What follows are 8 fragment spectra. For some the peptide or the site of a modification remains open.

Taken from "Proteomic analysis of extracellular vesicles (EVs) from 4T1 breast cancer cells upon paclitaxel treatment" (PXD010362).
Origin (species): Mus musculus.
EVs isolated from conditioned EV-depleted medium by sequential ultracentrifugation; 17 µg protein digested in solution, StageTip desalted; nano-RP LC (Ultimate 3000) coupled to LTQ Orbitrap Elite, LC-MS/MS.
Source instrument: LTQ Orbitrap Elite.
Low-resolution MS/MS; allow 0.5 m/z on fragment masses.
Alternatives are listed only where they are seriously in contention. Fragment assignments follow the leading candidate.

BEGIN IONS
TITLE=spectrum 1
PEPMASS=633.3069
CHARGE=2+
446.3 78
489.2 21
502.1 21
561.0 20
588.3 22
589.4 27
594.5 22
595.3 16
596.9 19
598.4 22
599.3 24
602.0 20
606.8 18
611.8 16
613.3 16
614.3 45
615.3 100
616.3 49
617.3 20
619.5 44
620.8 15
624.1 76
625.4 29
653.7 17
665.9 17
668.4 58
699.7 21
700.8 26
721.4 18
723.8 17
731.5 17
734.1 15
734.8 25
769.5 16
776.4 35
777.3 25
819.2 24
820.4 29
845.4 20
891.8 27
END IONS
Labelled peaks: none
Candidates, best first: no confident match

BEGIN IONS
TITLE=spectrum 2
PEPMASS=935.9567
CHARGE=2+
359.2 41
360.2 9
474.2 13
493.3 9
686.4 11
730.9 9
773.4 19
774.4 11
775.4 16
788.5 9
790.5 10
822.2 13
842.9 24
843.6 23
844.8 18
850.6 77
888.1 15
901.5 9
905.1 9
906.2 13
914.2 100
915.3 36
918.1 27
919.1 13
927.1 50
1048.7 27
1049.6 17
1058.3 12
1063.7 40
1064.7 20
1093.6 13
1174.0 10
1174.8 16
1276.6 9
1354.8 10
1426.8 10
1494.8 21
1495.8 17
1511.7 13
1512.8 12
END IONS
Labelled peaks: none
Candidates, best first: no confident match

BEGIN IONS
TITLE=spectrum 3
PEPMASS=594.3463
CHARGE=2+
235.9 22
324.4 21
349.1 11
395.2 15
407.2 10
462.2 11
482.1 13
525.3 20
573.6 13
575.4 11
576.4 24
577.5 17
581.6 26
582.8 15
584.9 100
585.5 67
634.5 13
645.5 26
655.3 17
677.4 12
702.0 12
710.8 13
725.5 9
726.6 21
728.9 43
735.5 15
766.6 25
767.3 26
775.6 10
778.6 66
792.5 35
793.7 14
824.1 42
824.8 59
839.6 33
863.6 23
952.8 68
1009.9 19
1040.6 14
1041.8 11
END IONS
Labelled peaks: y3 +FIK at 407.2 | y5 +NL at 634.5 | y6 +T at 735.5 | y7 +G at 792.5 | y8 +A at 863.6 | b3 +[Ammonia-loss]-QIV at 324.4 | b4 +A at 395.2 | b10 at 1040.6 | precursor-H2O^2 at 584.9
Candidates, best first:
1) [Ammonia-loss]-QIVAGTNLFIK picked at isotope +1, strong, 95%

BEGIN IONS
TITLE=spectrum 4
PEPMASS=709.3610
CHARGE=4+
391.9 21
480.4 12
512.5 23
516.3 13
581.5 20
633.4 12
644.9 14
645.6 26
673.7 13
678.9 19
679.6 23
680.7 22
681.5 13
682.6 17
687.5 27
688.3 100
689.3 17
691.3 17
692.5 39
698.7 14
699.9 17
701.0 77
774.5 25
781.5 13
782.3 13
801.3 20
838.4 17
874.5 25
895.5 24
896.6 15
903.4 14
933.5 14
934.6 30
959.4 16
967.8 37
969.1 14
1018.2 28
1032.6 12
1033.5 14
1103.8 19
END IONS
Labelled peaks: none
Candidates, best first: not identified

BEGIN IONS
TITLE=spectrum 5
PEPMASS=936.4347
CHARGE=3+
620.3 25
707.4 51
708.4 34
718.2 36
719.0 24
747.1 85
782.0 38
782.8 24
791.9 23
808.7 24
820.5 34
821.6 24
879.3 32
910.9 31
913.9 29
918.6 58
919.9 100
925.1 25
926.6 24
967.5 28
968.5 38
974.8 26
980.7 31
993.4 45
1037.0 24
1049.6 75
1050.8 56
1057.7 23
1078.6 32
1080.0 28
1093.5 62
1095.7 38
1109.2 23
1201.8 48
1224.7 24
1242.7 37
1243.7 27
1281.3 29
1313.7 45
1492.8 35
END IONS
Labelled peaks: none
Candidates, best first: unassigned

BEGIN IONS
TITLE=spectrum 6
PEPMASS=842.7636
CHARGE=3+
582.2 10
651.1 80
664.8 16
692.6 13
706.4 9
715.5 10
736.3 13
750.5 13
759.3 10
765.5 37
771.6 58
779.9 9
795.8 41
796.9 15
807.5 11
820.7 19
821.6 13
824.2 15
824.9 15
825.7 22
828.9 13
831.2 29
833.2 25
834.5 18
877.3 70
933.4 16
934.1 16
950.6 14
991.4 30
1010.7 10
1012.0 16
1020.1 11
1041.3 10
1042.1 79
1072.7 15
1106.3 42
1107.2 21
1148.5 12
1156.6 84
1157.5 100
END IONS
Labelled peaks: y6 at 750.5 | y11^2 at 651.1 | y12^2 +E at 715.5 | y13^2 +C[Carbamidomethyl] at 795.8 | y14^2 +Y at 877.3 | y15^2 +L at 933.4 | y16^2 +D at 991.4 | y19^2 +TET at 1156.6 | y19^3 at 771.6 | b14^2 at 824.9 | y18^2 or y9 at 1106.3
Candidates, best first:
1) TLTETDLYC[Carbamidomethyl]EPPEVQPPPKRR, very strong, 99%

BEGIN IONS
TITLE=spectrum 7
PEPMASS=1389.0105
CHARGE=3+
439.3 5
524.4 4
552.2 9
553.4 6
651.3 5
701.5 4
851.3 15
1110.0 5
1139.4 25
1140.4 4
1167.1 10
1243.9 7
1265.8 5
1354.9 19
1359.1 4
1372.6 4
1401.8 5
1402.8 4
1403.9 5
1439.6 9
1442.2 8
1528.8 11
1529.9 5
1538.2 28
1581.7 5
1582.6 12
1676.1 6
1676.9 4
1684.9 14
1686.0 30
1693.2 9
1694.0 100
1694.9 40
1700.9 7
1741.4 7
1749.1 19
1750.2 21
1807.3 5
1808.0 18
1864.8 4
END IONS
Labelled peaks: none
Candidates, best first: no reliable match

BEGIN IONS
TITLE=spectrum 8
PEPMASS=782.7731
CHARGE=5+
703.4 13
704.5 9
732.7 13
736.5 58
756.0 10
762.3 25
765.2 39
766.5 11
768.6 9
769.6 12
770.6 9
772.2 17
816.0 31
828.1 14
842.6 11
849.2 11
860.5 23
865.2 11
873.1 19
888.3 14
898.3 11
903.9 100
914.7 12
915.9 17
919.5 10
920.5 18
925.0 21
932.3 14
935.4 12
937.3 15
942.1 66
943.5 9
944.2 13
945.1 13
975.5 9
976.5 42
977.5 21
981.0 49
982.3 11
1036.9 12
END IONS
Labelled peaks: none
Candidates, best first: none found